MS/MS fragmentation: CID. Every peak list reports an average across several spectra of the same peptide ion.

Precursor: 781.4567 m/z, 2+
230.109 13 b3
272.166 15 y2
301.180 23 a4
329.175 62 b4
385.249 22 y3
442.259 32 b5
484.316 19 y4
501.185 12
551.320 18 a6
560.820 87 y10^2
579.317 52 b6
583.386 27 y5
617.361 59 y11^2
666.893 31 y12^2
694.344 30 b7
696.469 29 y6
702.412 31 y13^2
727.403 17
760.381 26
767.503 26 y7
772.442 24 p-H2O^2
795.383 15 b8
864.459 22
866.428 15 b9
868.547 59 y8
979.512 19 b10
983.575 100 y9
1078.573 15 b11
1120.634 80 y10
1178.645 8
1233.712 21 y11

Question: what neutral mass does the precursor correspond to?
By the relation M = (m/z − 1.00728) × 2, M is 1560.899 Da.

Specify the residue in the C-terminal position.
R = arginine.

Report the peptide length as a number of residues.
A total of 15 residues.

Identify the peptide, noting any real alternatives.
SAAVLHDTALVVLPR [0.99]